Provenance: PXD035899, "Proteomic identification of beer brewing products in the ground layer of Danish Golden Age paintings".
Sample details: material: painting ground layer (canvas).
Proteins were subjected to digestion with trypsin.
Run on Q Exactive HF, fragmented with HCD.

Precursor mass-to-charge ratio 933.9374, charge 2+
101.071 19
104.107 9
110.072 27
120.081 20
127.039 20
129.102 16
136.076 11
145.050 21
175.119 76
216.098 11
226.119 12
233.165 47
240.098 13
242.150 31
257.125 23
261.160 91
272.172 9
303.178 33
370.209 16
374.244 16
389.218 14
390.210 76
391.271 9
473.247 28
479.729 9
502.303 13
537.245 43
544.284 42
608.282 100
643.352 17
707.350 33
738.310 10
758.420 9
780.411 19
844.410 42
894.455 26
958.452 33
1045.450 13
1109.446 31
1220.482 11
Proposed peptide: IFLQQQC[Trioxidation]NHVAM[Oxidation]SQR (90%)
Calculated mass: 1865.8513 Da
Mass error: +4.8 ppm
Explained intensity: 89%
Bonds covered: 12 of 14
Protein match: Low-molecular-weight glutenin subunit LMW-H6-5-2 (F6M7E1)
Protein positions: 130-144
Organism: Triticum aestivum
Measured neutral mass: 1865.860 Da
Fragment assignments:
101.071 19 imm(Q)
104.107 9 ?
110.072 27 imm(H)
120.081 20 imm(F)
127.039 20 ?
129.102 16 ?
136.076 11 ?
145.050 21 ?
175.119 76 y1
216.098 11 SQ internal
226.119 12 ?
233.165 47 a2
240.098 13 ?
242.150 31 LQ internal
257.125 23 QQ internal
261.160 91 b2
272.172 9 ?
303.178 33 y2
370.209 16 LQQ internal
374.244 16 b3
389.218 14 FLQ internal
390.210 76 y3
391.271 9 ?
473.247 28 y4-CH4SO
479.729 9 y8 2+
502.303 13 b4
537.245 43 y4
544.284 42 y5-CH4SO
608.282 100 y5
643.352 17 y6-CH4SO
707.350 33 y6
738.310 10 y12-H2O 2+
758.420 9 b6
780.411 19 y7-CH4SO
844.410 42 y7
894.455 26 y8-CH4SO
958.452 33 y8
1045.450 13 y9-CH4SO
1109.446 31 y9
1220.482 11 y10-NH3